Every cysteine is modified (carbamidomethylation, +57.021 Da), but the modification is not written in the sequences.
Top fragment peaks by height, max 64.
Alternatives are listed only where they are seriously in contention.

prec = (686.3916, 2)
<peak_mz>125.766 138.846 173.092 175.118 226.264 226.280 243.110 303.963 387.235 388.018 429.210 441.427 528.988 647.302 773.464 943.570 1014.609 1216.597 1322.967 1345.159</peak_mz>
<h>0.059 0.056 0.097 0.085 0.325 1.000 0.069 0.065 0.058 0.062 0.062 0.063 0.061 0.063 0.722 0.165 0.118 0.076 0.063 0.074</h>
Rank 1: TAANAGIPFVVVGR
ID confidence: highly likely, 90%
Runners-up: none
Mods: none
Monoisotopic mass: 1370.7670 Da
Mass error: +1.2 ppm
Bond coverage: 5 of 13
Protein's organism: Chlamydomonas reinhardtii
Neutral mass: 1370.769 Da
Order not fixed by the main ion series: T1-A2, A3-N4, G6-I7, P8-G13
Assignments: [(173.092, "b2"), (175.118, "y1"), (243.110, "NAG internal"), (387.235, "y7++"), (429.210, "b5"), (773.464, "y7"), (943.570, "y9"), (1014.609, "y10")]

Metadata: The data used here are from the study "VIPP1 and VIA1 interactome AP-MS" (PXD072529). The study covers Synechocystis sp. PCC 6803 and Chlamydomonas reinhardtii. Digestion protease: trypsin. Fragmentation mode: HCD.